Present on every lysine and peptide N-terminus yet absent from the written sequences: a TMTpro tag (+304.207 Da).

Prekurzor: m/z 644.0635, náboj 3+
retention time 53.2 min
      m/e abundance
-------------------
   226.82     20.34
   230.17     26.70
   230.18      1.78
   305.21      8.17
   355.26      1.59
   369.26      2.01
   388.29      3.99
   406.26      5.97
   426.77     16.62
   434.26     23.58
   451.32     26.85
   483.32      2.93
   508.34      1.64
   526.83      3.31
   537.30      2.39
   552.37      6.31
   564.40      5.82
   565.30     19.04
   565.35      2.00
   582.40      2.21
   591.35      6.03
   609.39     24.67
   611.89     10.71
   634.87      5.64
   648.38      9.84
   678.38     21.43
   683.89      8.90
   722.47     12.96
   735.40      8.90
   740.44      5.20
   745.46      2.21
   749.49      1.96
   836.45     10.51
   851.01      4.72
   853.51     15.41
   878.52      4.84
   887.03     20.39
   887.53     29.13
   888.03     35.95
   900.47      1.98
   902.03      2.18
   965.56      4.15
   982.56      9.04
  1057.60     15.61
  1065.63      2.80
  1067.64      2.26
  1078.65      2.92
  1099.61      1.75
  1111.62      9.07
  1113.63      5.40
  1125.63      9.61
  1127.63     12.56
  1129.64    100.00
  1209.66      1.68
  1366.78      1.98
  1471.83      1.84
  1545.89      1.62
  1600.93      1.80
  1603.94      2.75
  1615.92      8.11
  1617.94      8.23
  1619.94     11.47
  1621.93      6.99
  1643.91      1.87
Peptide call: KDISENALK
ID confidence: high, 99%
Modifications: only the fixed ones
Calculated mass: 1929.1717 Da
Error: -1.5 ppm
Share of listed intensity explained: 17%
Observed mass: 1929.169 Da
Order not shown by the fragments: none
Ions assigned: 305.21 = intact tag, 369.26 = b1++, 426.77 = b2++, 451.32 = y1, 483.32 = b3++, 526.83 = b4++, 564.40 = y2, 591.35 = b5++, 648.38 = b6++, 683.89 = b7++, 740.44 = b8++, 749.49 = y4, 878.52 = y5, 965.56 = y6, 1078.65 = y7, 1366.78 = b7

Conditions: For digestion, trypsin was used. The measurements were made on Orbitrap Fusion Lumos.